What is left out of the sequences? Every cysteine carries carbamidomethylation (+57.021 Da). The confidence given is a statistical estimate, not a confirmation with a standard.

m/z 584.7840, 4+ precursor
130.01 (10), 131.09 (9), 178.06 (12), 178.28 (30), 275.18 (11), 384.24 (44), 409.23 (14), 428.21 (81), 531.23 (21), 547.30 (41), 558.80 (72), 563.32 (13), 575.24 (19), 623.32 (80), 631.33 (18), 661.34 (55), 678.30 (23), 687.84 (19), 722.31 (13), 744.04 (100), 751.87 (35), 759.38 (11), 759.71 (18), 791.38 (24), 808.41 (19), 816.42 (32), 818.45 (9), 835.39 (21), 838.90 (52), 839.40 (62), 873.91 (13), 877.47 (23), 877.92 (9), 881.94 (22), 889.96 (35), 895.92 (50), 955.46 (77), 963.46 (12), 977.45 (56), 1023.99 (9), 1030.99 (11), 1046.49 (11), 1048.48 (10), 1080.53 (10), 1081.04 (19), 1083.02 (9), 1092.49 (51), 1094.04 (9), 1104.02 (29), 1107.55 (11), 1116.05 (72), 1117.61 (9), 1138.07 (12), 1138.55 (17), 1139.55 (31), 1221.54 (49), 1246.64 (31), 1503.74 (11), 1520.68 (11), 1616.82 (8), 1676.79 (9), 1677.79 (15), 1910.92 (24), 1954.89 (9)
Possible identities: {"CLHM(ox)FLQEEAIDRNYVPGK": "99%"}
Modified residues: oxidation on M4
Formula: C102H158N28O31S2
Precursor mass error: -0.9 ppm
Matched intensity: 66%
Source protein: Sorting nexin 12 (Snx12, Q3V2H3)
Protein's organism: Mus musculus
Neutral mass: 2335.107 Da
Stretches of unproven order: A10-D12, V16-G18
Fragment matches:
  563.32 y5+
  131.09 z1+
  384.24 z4+
  547.30 z5+
  661.34 z6+
  409.23 z7++
  558.80 z10++
  623.32 z11++
  687.84 z12++
  751.87 z13++
  808.41 z14++
  881.94 z15++
  955.46 z16++
  1023.99 z17++
  1080.53 z18++
  178.06 c1+
  428.21 c3+
  575.24 c4+
  722.31 c5+
  835.39 c6+
  1092.49 c8+
  1221.54 c9+
  1520.68 c12+
  1676.79 c13+
  838.90 c13++
  895.92 c14++
  977.45 c15++
  1104.02 c18++
  818.45 z7+H+
  1246.64 z11+H+
  1503.74 z13+H+
  1616.82 z14+H+
  1910.92 z16+H+
  839.40 c13++ iso1
  1081.04 z18++ iso1
  1677.79 c13+ iso1

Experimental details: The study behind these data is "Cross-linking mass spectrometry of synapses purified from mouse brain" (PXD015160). This one is from Mus musculus. Sample details: material: hippocampal synaptosomes; treatment: DSSO cross-linking. The proteins had been digested by trypsin. Note that the data were acquired on LTQ Orbitrap with ETD fragmentation.